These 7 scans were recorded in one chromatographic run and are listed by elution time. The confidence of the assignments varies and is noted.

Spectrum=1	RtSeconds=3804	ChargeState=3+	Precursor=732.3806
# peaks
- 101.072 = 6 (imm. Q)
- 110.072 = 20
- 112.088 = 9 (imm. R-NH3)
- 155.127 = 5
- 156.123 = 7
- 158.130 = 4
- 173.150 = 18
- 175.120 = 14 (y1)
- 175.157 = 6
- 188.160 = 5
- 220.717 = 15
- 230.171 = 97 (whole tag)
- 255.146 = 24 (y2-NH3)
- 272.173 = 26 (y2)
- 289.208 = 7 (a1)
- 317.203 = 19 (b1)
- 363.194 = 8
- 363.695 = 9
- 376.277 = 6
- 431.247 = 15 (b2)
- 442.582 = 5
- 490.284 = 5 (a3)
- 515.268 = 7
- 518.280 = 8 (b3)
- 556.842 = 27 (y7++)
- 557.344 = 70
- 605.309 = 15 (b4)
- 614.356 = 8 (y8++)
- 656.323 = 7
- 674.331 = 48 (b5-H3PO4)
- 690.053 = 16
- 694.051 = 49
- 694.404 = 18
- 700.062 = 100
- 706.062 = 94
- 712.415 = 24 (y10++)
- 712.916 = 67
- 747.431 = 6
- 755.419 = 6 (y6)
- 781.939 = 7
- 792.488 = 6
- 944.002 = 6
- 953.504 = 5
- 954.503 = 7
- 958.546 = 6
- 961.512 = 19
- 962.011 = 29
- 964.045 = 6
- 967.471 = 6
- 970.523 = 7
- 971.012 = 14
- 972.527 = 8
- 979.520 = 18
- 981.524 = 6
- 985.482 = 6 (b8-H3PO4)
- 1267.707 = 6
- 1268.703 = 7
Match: (+229.16)-SNSSS(+79.97)PVDK(+229.16)LNQQPR, very strong
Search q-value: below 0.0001

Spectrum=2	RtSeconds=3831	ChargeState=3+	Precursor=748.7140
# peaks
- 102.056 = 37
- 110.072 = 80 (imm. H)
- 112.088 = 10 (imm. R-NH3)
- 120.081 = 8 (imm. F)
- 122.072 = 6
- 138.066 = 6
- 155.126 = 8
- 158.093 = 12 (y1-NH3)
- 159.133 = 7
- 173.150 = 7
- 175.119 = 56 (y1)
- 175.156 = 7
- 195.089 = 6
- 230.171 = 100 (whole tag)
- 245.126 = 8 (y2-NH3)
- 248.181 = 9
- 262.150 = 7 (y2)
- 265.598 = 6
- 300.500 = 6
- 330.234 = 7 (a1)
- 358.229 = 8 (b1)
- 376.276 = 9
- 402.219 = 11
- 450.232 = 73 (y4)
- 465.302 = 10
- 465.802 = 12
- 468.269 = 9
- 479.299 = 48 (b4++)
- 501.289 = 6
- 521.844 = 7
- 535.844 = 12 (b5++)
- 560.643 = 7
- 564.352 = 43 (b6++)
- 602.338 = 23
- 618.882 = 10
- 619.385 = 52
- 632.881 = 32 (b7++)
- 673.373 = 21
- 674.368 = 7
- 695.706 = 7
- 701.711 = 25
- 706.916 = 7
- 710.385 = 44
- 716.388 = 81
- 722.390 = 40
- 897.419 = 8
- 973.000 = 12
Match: (+229.16)-QK(+229.16)QNLGHFTS(+79.97)DTSSR, weak; alternatively (+229.16)-QK(+229.16)QNLGHFT(+79.97)SDTSSR, weak
Localization is not certain.

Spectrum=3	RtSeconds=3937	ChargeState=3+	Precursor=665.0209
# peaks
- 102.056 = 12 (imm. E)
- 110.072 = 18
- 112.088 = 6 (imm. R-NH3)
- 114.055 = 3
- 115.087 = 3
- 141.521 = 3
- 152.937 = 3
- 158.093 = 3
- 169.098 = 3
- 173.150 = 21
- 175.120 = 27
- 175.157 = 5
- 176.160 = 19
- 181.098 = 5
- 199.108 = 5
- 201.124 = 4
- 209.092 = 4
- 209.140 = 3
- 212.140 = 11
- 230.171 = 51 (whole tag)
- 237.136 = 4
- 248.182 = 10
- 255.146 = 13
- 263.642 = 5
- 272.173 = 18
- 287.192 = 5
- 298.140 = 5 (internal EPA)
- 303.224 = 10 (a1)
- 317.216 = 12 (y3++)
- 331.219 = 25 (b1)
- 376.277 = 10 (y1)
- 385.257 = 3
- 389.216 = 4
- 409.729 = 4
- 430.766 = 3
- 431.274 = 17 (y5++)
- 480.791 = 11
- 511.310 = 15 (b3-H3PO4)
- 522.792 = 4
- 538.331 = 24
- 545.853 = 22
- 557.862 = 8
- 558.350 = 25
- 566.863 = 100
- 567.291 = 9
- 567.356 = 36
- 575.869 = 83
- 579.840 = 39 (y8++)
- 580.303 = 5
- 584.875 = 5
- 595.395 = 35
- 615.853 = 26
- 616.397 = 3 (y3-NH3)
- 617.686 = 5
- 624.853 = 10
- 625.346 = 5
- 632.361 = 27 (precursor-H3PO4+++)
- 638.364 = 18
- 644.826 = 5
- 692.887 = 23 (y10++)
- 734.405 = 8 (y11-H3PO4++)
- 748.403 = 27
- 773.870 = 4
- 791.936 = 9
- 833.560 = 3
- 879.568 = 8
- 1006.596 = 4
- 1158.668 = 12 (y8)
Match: (+229.16)-TPT(+79.97)PEPAEVETRK(+229.16), very strong
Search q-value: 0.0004

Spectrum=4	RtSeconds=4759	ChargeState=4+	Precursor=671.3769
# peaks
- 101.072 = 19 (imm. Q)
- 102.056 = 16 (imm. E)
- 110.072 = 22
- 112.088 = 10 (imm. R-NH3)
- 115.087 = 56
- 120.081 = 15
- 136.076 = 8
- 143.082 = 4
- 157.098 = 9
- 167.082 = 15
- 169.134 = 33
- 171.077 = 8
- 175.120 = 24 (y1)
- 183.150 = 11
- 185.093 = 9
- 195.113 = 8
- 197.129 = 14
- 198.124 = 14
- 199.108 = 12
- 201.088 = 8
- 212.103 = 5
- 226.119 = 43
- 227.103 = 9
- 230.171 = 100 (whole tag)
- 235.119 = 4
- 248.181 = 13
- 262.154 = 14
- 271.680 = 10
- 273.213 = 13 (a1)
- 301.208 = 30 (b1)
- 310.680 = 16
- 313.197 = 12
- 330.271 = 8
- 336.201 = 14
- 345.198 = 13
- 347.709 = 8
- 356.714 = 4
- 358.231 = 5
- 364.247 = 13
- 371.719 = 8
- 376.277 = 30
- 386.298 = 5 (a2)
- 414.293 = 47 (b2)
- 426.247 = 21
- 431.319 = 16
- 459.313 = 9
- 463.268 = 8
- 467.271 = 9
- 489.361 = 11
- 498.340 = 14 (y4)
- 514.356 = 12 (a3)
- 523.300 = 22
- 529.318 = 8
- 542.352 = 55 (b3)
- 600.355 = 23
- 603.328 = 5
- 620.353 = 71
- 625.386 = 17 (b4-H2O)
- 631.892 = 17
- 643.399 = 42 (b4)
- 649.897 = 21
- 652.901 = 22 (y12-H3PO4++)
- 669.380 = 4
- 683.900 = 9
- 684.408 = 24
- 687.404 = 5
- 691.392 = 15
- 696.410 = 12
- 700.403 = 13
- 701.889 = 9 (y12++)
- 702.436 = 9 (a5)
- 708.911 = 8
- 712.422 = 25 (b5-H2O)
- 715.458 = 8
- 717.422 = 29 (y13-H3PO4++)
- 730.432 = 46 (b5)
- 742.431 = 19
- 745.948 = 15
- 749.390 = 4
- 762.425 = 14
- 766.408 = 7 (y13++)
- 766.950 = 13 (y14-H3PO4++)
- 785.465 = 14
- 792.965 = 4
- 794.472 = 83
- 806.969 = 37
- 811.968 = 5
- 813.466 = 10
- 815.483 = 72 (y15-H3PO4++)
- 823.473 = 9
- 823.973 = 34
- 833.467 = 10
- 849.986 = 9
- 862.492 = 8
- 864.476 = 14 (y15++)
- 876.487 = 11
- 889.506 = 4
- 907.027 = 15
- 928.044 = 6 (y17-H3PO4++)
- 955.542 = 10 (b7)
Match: (+229.16)-ALQTSPQPVEGTGLPRRS(+79.97)PLIR, moderate; alternatively (+229.16)-ALQTSPQPVEGT(+79.97)GLPRRSPLIR, very weak
Localization is not certain.

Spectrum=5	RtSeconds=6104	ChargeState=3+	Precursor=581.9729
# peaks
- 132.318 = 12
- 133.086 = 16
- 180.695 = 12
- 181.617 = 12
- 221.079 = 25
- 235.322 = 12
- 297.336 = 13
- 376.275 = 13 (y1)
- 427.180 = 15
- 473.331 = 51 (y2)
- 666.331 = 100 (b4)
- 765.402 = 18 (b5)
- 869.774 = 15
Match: (+229.16)-SFSDVLPES(+79.97)PK(+229.16), strong
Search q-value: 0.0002

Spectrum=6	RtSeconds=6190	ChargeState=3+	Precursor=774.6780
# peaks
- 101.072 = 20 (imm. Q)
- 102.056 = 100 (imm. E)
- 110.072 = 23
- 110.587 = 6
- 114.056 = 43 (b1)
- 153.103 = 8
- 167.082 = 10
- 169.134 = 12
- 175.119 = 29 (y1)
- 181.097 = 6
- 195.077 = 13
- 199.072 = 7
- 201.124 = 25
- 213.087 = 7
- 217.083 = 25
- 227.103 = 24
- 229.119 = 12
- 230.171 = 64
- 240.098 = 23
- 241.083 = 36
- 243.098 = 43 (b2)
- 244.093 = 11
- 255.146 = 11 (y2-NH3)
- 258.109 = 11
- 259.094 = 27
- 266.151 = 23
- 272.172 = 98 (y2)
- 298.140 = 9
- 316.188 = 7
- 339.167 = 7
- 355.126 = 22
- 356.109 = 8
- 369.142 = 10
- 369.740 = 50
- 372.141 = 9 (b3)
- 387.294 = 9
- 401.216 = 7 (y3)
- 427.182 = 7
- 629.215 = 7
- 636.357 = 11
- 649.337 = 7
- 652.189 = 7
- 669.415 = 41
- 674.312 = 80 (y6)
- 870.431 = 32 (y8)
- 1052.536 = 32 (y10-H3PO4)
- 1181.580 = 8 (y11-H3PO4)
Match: (+42.01)-AEEQDLSEVELS(+79.97)PVGSEEPR, very strong

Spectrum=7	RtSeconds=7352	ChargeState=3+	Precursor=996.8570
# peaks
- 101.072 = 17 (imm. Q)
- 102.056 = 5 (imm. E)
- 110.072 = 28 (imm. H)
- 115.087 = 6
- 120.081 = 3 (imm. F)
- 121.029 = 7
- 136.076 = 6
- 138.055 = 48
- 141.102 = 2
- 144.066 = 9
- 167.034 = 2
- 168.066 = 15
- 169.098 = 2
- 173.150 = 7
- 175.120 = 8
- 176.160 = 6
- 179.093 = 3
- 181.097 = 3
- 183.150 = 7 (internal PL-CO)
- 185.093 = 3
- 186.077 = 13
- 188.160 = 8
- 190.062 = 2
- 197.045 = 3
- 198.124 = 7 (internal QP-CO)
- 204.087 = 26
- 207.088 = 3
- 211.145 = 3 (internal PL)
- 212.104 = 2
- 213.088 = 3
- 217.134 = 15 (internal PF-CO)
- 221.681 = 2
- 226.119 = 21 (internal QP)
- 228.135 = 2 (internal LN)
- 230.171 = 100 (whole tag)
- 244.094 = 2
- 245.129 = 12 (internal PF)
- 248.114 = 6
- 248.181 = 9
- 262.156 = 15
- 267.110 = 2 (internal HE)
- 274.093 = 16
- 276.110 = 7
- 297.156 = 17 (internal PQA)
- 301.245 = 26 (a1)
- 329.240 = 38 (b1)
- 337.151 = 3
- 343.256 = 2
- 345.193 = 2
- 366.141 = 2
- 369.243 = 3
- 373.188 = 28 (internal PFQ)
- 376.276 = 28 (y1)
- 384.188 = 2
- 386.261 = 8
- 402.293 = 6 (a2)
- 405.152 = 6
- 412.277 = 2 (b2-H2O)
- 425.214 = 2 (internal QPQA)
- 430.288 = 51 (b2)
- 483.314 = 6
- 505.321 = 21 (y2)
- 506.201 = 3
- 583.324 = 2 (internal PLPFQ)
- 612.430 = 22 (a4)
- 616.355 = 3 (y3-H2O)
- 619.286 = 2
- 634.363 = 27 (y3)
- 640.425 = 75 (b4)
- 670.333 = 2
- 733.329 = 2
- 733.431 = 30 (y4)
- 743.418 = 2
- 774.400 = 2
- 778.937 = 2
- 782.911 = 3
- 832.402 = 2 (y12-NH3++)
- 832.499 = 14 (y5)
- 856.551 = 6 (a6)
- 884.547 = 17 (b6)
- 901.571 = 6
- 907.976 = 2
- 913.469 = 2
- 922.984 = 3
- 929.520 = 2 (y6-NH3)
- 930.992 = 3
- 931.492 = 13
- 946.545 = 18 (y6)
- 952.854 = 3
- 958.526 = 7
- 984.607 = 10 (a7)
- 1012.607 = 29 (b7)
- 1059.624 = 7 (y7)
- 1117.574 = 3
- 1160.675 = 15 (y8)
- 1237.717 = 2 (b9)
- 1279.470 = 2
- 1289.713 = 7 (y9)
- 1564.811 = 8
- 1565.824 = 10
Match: (+229.16)-VTPLPFQPQAS(+79.97)SHETLNVVEEK(+229.16), weak; alternatively (+229.16)-VTPLPFQPQASS(+79.97)HETLNVVEEK(+229.16), weak
Localization is not certain.

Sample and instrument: Species: Mus musculus. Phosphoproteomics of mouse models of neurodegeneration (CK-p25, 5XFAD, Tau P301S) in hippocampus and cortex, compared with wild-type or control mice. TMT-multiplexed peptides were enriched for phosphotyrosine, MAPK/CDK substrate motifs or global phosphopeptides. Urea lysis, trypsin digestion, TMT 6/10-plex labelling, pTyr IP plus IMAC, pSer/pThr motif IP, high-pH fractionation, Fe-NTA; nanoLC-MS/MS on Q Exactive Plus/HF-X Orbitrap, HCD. The sample: method: TMT labelled, phosphopeptide enrichment, LC-MS/MS. The sample was digested using trypsin. MS2 fragmentation method: HCD.